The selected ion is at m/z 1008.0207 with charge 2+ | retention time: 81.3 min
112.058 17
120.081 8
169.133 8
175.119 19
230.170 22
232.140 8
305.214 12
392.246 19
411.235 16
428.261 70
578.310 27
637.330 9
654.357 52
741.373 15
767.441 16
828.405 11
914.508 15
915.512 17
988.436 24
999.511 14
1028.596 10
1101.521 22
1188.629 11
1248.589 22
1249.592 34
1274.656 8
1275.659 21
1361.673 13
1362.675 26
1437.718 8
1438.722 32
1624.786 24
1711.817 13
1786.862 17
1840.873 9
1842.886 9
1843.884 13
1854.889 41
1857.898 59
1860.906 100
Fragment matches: 428.261: y4+, 654.357: y6+, 578.310: b3+, 988.436: b6+, 1248.589: b8+, 1101.521: b7+, 392.246: b1+, 175.119: y1+, 915.512: y8+ 13C, 767.441: y7+, 411.235: y4-NH3+, 914.508: y8+, 741.373: b4+, 999.511: p-NH3++, 1361.673: b9+, 305.214: cleaved tag, 828.405: b5+, 637.330: y6-NH3+, 1274.656: y11+, 1437.718: y12+, 232.140: y2+, 120.081: immonium F
Plausible peptides:
- (+304.21)-SGEYSC(+57.02)IFLPEPVGR: very strong
Molecular formula: C84[13C]7H140N20[15N]2O27S
Calculated mass: 2014.0155 Da
Precursor error: +5.7 ppm
Share of listed intensity explained: 48%
Backbone bonds with an ion: 11 of 14
Organism: Mus musculus
Residues whose order the peaks leave open: G2-E3, P10-E11, P12-V13

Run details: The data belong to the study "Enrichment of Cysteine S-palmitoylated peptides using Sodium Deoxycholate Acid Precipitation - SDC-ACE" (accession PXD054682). The study covers Acyrthosiphon pisum and Mus musculus. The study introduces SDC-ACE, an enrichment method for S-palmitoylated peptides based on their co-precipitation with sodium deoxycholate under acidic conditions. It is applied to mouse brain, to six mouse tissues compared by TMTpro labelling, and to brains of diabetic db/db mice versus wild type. Sample conditions: material: tissue membrane protein fraction (pooled TMT mix of six tissues); tmt channels: kidney, heart, brain, liver, brown adipose tissue, white adipose tissue (2 replicates each), tissue mixture; extract: SDC-ACE enriched de-palmitoylated peptides; method: TMTpro labelling, high pH RP fractionation, Orbitrap Exploris 480, HCD; fraction: high pH fraction 04. Protein digestion was performed with trypsin. Method used for fragmentation: HCD.